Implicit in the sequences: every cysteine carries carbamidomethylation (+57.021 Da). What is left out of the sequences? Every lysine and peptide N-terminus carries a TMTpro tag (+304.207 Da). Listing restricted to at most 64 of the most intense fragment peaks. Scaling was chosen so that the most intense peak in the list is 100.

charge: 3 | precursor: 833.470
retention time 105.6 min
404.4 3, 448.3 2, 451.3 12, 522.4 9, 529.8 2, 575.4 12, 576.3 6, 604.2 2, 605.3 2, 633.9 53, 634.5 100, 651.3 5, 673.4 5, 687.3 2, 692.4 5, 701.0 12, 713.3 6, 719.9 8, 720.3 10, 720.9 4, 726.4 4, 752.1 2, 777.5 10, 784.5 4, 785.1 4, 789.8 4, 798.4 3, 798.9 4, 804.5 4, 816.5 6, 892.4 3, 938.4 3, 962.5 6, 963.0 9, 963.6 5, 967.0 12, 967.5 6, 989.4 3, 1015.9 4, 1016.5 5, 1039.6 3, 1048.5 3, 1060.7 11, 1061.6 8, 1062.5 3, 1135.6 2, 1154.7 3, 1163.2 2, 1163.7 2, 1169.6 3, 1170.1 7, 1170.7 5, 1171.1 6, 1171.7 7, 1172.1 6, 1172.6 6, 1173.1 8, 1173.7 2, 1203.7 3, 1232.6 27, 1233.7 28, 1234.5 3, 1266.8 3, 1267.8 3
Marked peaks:
404.4 b1
575.4 y4
576.3 y4 isotope
633.9 y10++
720.3 y12++
777.5 y13++
816.5 b5
963.0 b15++
1060.7 b7
1061.6 b7 isotope
1169.6 y9
1232.6 b9
1266.8 y10
1267.8 y10 isotope
Interpretation: VLSLVEDGDPLPLRDWLTR
Confidence: 0.90
Elemental formula: C107[13C]7H185N27[15N]2O33
Intensity explained: 32%
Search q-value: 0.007
Protein match: Uncharacterized protein (KY5_3904c, A0A291QBB4)
Species: Streptomyces formicae
Residues whose order the peaks leave open: L2-V5, G8-D9, L11-D15, W16-R19

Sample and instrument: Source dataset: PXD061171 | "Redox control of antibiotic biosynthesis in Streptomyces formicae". Organism(s): Streptomyces formicae. Conditions of this sample: material: whole-cell biomass; medium: SFM agar; time: 5 days growth. Proteins were cut into peptides with trypsin. Measured on Orbitrap Eclipse (CID). Fragments were measured at unit resolution, so match them within 0.5 m/z.